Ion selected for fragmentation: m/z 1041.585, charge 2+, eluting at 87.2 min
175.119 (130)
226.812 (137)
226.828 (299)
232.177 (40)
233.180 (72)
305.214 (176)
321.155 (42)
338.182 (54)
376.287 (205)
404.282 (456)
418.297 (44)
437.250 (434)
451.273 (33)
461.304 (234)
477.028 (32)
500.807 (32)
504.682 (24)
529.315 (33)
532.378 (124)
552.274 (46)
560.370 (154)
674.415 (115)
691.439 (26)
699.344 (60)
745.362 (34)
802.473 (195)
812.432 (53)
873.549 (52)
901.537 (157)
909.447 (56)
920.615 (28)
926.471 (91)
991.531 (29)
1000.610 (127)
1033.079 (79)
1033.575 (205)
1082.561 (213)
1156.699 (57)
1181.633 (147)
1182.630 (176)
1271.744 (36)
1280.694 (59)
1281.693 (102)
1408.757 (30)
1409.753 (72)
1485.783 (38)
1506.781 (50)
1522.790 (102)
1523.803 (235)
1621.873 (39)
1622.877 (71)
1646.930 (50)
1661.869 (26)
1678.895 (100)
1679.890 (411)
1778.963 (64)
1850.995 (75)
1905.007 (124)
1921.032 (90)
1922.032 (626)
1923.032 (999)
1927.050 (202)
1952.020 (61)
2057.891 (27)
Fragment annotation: 175.119 -> y1; 338.182 -> y2; 437.250 -> y3; 552.274 -> y4; 699.344 -> y5; 812.432 -> y6; 926.471 -> y7; 1082.561 -> y9; 1181.633 -> y10; 1280.694 -> y11; 1408.757 -> y12; 1522.790 -> y13; 1621.873 -> y14; 1678.895 -> y15; 404.282 -> b1; 461.304 -> b2; 560.370 -> b3; 674.415 -> b4; 802.473 -> b5; 901.537 -> b6; 1000.610 -> b7; 1156.699 -> b9; 321.155 -> y2-NH3; 909.447 -> y7-NH3; 1661.869 -> y15-NH3; 376.287 -> a1; 532.378 -> a3; 873.549 -> a6; 1033.079 -> p-NH3++; 305.214 -> tag ion; 1182.630 -> y10 13C; 1622.877 -> y14 13C
Top candidate: [TMTpro]-VGVNQVVGVNLFDVYR 99%
Chemical formula: C89[13C]7H153N23[15N]2O26 | Calculated mass: 2081.1594 Da | Observed mass: 2081.155 Da | Order not fixed by the main ion series: G8-V9

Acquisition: Enzyme: trypsin. What were the spectra measured on? Orbitrap Fusion Lumos.